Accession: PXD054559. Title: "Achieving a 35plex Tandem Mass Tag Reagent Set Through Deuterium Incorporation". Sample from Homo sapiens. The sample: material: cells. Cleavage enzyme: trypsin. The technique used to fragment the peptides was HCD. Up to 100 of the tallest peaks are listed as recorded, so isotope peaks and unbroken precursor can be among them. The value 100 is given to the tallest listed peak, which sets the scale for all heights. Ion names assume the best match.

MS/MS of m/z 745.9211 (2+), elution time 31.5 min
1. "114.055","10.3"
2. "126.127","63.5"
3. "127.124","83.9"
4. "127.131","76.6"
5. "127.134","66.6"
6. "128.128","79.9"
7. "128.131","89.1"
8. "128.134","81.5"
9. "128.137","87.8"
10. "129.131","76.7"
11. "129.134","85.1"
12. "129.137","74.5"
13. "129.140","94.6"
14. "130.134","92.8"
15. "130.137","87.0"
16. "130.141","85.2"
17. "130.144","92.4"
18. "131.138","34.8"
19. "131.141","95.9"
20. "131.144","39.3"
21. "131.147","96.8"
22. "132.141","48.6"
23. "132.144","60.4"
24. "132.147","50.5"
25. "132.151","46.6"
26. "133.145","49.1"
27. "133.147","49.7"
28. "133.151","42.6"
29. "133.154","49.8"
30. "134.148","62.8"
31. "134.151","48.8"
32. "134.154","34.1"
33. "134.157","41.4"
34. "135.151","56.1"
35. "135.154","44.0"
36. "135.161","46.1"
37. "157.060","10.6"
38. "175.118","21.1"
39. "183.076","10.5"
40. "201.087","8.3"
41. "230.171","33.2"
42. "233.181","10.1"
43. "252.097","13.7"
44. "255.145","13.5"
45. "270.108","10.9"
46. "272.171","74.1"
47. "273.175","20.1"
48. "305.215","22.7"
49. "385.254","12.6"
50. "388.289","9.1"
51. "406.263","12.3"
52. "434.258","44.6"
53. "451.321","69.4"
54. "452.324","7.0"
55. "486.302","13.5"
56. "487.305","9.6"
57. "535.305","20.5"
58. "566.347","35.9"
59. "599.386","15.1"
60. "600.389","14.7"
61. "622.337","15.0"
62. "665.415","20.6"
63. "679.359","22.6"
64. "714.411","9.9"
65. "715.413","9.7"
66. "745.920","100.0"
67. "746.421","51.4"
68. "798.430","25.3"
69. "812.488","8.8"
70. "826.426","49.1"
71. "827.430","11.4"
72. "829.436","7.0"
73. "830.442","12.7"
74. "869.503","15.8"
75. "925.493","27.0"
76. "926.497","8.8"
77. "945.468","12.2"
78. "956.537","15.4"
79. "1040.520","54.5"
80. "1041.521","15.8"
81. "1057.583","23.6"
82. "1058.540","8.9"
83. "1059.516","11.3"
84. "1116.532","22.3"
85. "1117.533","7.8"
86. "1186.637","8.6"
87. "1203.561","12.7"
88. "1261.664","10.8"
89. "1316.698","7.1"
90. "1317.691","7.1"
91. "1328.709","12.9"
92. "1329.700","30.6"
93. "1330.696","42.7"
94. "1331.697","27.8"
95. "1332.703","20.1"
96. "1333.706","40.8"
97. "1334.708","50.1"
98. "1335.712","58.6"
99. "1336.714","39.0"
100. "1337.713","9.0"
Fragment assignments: 451.321 y1 +K(tmtpro), 566.347 y2 +D, 665.415 y3 +V, 812.488 y4 +F, 869.503 y5 +G, 956.537 y6 +S, 1057.583 y7 +T, 434.258 b1 +(tmtpro)-E, 535.305 b2 +T, 622.337 b3 +S, 679.359 b4 +G, 826.426 b5 +F, 925.493 b6 +V, 1040.520 b7 +D, 406.263 a1, 798.430 a5, 745.920 precursor++, 305.215 tag ion, 126.127 tag reporter, 127.124 tag reporter, 127.131 tag reporter, 127.134 tag reporter, 128.128 tag reporter, 128.131 tag reporter, 128.134 tag reporter, 128.137 tag reporter, 129.131 tag reporter, 129.134 tag reporter, 129.137 tag reporter, 129.140 tag reporter, 130.134 tag reporter, 130.137 tag reporter, 130.141 tag reporter, 130.144 tag reporter, 131.138 tag reporter, 131.141 tag reporter, 131.144 tag reporter, 131.147 tag reporter, 132.141 tag reporter, 132.144 tag reporter, 132.147 tag reporter, 132.151 tag reporter, 133.145 tag reporter, 133.147 tag reporter, 133.151 tag reporter, 133.154 tag reporter, 134.148 tag reporter, 134.151 tag reporter, 134.154 tag reporter, 134.157 tag reporter, 135.151 tag reporter, 135.154 tag reporter, 135.161 tag reporter, 452.324 y1 isotope, 746.421 precursor++ isotope, 827.430 b5 isotope, 926.497 b6 isotope, 1041.521 b7 isotope
Candidates, best first:
  (tmtpro)-ETSGFVDK(tmtpro) (confident)
Modified residues: a TMTpro tag on the N-terminus and a TMTpro tag on K8
Molecular formula: C54[13C]14H109N11[15N]4O21
Theoretical neutral mass: 1489.8274 Da
Precursor mass error: +0.2 ppm
Bond coverage: 7 of 7
Taxon: Homo sapiens
Stretches of unproven order: none